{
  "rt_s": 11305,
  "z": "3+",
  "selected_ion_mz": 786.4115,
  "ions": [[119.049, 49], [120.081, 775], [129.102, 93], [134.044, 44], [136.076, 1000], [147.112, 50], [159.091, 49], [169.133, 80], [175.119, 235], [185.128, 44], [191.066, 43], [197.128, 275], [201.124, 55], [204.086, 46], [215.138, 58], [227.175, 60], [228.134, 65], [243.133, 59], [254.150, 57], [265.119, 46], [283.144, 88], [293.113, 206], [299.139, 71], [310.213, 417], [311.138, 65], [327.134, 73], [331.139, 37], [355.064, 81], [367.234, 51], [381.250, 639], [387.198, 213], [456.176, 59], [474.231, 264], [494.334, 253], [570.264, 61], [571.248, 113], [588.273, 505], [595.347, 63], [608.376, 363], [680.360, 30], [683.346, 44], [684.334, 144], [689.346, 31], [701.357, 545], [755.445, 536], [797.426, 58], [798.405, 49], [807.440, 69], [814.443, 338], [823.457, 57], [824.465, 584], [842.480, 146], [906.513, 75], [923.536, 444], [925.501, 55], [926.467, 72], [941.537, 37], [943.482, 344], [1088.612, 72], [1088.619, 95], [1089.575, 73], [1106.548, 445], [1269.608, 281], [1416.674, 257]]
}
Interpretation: (+26.02)-LGLALNFSVFYYEILNSPDR
Estimated confidence: high
Runners-up: none
PTMs: an acetaldehyde adduct on the N-terminus
Error: +1.0 ppm
Intensity explained: 88%
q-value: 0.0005
From protein: 14-3-3 protein epsilon (YWHAE, P62258)
Position in protein: 171-190
Neutral mass: 2356.213 Da
Stretches of unproven order: L1-G2, P18-D19
Labelled peaks: {"imm. F": 120.081, "imm. Y": 136.076, "a2": 169.133, "y1": 175.119, "internal LA": 185.128, "b2": 197.128, "internal EI-CO": 215.138, "internal IL": 227.175, "internal LN": 228.134, "internal EI": 243.133, "internal YE-CO": 265.119, "internal FY-CO": 283.144, "internal YE": 293.113, "internal YY-CO": 299.139, "b3": 310.213, "internal FY": 311.138, "internal YY": 327.134, "b4": 381.250, "y3": 387.198, "internal YYE": 456.176, "y4": 474.231, "b5": 494.334, "y5-H2O": 570.264, "y5-NH3": 571.248, "y5": 588.273, "b6": 608.376, "y6-H2O": 683.346, "y6-NH3": 684.334, "y6": 701.357, "b7": 755.445, "y7": 814.443, "b8-H2O": 824.465, "b8": 842.480, "b9-H2O": 923.536, "b9": 941.537, "y8": 943.482, "b10": 1088.612, "y9": 1106.548, "y10": 1269.608, "y11": 1416.674}

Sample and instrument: Source organism: Homo sapiens. Recorded for this sample: strain: LN308 glioblastoma cell line; material: conditioned medium (secretome); medium: serum-free DMEM; extract: ethanol-precipitated proteins, tryptic digest. The digestion used trypsin. Mass spectrometer: Q Exactive.